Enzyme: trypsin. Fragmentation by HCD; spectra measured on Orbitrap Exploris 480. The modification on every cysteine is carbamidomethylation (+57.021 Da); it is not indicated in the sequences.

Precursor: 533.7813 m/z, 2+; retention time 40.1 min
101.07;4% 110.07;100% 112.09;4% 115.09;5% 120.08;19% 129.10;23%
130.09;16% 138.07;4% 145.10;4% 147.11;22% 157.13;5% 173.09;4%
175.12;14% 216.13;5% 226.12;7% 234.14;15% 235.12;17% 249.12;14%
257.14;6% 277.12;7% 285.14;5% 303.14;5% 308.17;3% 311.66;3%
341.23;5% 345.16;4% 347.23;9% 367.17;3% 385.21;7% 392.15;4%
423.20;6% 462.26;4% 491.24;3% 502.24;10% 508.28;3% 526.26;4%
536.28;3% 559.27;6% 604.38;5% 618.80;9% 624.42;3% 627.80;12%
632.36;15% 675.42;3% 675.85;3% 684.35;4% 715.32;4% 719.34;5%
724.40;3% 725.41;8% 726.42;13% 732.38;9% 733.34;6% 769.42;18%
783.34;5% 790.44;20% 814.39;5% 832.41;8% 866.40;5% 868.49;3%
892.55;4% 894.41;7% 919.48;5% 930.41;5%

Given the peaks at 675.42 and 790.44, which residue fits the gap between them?
The distance between the peaks is 115.02, which fits the residue mass of aspartate (D), 115.03.

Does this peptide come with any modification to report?
No, none to report.

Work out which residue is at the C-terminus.
R (arginine).

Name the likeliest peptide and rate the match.
  FEDASITKR | secure

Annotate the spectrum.
Imm-R-NH3 112.09 | Imm-F 120.08 | y1 175.12 | a2 249.12 | b2 277.12 | b3 392.15 | y5 604.38 | y6 675.42 | y7 790.44 | y8 919.48
Probable co-eluting peptide: HPQQNQVHGIDISK (3+), giving y1 147.11 | y2 234.14 | b2 235.12 | y3 347.23 | y4 462.26 | b4 491.24 | y6 632.36 | b6 733.34 | y7 769.42 | b7 832.41 | y8 868.49